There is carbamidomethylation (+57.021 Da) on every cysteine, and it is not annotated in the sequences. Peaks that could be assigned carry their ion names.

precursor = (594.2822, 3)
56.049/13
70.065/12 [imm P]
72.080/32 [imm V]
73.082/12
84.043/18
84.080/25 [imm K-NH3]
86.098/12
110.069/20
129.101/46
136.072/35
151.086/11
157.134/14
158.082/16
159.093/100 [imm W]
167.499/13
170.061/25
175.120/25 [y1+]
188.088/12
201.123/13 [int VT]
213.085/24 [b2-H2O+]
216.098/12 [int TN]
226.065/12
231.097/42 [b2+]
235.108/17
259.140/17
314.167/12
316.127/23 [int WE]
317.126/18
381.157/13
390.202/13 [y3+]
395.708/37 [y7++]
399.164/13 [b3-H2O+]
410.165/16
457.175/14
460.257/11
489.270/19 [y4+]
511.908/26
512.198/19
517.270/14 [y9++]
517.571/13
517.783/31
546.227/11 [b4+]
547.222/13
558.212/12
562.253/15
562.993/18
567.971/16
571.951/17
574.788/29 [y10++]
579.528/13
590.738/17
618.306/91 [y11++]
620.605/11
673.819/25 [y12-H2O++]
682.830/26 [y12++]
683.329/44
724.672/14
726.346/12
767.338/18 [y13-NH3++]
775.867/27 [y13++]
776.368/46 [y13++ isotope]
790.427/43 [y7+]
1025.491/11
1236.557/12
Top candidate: ETWESDDKPGFVTNR (prob. 0.99)
Modifications: none
Theoretical neutral mass: 1779.8064 Da
Matched intensity: 51%
Bond coverage: 9 of 14
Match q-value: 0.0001
Protein match: 3-hydroxyacyl-CoA dehydrogenase (hbd1, I3R4Q6)
Residues: 181-195
Organism: Haloferax mediterranei
Observed mass: 1779.825 Da

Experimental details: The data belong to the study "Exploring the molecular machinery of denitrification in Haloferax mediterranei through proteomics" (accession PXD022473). Sampled organism(s): Haloferax mediterranei ATCC 33500. Membrane pellet solubilised with Triton X-100, enriched by DEAE-Sepharose then Q-Sepharose; TCA precipitation, reduction, alkylation, trypsin in-solution digestion, C18 desalting; Agilent 1290 LC with AdvanceBio peptide mapping column, 6550 QTOF, positive ESI, Auto MS/MS top 20. Experimental condition: strain: R-4 (ATCC 33500); material: membrane fraction (detergent micelles); genotype: wild type; treatment: anaerobic with 50 mM nitrate (denitrifying); time: 6 days anaerobic incubation; medium: 20% salt water with 0.5% yeast extract; extract: Triton X-100 solubilised membrane proteins; method: reversed-phase peptide LC, positive ESI QTOF, Auto MS/MS. Peptides were produced with trypsin as the protease. Fragmentation was carried out by CID.